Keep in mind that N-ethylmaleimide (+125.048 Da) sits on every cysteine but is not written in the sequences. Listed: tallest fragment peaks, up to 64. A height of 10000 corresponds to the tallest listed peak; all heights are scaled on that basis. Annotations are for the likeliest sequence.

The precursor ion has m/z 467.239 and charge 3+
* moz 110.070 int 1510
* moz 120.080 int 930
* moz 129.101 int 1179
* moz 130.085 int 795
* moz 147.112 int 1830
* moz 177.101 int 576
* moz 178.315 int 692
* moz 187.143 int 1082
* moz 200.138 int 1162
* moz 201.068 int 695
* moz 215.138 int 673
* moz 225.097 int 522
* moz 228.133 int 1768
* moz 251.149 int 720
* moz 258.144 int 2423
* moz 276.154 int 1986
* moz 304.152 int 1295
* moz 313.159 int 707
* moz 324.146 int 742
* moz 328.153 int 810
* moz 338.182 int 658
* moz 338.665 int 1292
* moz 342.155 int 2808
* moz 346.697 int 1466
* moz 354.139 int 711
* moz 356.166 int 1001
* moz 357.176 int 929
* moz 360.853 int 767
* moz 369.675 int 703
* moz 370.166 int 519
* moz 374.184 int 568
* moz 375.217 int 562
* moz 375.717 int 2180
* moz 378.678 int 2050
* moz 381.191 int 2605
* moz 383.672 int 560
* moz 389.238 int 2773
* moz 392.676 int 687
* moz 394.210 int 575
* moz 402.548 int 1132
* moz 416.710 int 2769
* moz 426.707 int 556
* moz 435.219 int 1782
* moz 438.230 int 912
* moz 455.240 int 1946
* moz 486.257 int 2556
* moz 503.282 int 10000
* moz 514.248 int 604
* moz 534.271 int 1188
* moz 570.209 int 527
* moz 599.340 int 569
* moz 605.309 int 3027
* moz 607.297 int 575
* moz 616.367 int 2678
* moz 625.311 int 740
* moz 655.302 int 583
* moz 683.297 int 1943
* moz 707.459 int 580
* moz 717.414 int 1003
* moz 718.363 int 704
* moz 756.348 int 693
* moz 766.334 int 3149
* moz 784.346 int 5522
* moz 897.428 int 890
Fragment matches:
m/z 503.282: y4+
m/z 784.346: b6+
m/z 766.334: b6-H2O+
m/z 342.155: b3+
m/z 389.238: y3+
m/z 616.367: y5+
m/z 486.257: y4-NH3+
m/z 258.144: y2-H2O+
m/z 276.154: y2+
m/z 455.240: b4+
m/z 683.297: b5+
m/z 147.112: y1+
m/z 228.133: internal LN
m/z 110.070: imm H
m/z 129.101: y1-H2O+
m/z 200.138: internal LN-CO
m/z 187.143: internal TL-CO
m/z 717.414: y6+
m/z 120.080: imm F
m/z 357.176: internal NLE
m/z 897.428: b7+
m/z 130.085: y1-NH3+
m/z 324.146: b3-H2O+
m/z 251.149: internal HL
m/z 756.348: a6+
m/z 392.676: b6++
m/z 215.138: internal TL
m/z 655.302: a5+
m/z 177.101: a2+
m/z 599.340: y5-NH3+
m/z 383.672: b6-H2O++
ID: GFHLCTLNLEK (almost certain)
Elemental formula: C63H98N16O18S
Monoisotopic mass: 1398.6966 Da
Bonds covered: 8 of 10
Observed mass: 1398.695 Da

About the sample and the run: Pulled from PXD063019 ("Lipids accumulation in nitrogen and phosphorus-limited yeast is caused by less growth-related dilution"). The study covers Yarrowia lipolytica and Rhodotorula toruloides. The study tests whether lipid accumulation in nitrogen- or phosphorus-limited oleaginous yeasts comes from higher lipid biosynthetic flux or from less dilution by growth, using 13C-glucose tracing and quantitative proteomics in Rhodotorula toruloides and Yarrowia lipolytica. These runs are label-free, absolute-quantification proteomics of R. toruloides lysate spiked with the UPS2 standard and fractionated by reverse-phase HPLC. Experimental condition: strain: IFO0880; material: cells; method: label-free data-dependent acquisition, Orbitrap Fusion Lumos. Cleaved with trypsin. Fragmentation technique: HCD.